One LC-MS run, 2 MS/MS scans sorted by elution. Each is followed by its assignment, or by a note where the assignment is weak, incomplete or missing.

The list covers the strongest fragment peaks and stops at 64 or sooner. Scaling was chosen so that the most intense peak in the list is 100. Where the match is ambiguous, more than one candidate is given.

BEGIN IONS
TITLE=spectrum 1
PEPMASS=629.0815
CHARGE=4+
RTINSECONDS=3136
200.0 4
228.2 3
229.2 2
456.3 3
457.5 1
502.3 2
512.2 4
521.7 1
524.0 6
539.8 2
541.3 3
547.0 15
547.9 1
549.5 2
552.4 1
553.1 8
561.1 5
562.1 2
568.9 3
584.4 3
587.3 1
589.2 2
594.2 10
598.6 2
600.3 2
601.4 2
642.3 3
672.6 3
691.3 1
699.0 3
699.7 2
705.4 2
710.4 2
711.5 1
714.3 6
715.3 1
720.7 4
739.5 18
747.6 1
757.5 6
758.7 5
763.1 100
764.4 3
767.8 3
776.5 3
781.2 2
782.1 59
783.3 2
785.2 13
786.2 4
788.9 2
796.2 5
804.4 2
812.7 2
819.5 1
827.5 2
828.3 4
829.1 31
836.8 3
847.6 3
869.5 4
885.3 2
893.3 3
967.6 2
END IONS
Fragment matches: 720.7 y12²⁺ | 869.5 y15²⁺ | 739.5 y20³⁺ | 763.1 y21³⁺ | 228.2 b2 | 776.5 b8 | 847.6 b9 | 782.1 b15²⁺ | 594.2 y5-NH3
Candidates:
1. [+57.0215]-AVAGSHPVAVQC[+57.0215]QEAQLVVTVHR (65%)
2. AVAGSH[+57.0215]PVAVQC[+57.0215]QEAQLVVTVHR (15%)
3. other (20%)

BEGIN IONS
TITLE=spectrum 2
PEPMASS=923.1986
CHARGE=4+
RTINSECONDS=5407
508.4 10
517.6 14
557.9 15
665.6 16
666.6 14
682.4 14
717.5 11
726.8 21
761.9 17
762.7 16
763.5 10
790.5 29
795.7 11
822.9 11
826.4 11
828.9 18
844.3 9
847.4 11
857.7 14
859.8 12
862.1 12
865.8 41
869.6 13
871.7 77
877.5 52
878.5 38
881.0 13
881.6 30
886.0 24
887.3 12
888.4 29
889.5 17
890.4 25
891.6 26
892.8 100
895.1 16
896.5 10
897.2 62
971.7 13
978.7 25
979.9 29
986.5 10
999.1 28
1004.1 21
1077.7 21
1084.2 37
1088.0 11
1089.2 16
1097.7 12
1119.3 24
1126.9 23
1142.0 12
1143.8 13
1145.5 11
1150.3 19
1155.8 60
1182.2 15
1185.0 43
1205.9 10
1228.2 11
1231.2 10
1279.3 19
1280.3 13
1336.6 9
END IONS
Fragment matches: no ion series assigned
Candidates: unknown

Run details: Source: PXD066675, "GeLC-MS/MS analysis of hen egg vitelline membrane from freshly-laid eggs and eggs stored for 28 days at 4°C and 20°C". Source species: Gallus gallus. The study asks how the proteome of the hen egg vitelline membrane changes during 28 days of egg storage at 4 °C and at 20 °C. Membranes from freshly laid eggs and from stored eggs were pooled (six pools of four eggs per condition) and analysed by label-free GeLC-MS/MS in technical triplicate. Sample details: strain: Lohmann Tradition laying hens; material: egg vitelline membrane; time: 28 days storage; treatment: storage at 4 °C. Enzyme used for proteolysis: trypsin. These spectra were measured on LTQ Orbitrap Velos. MS2 resolution: low (0.5 m/z tolerance).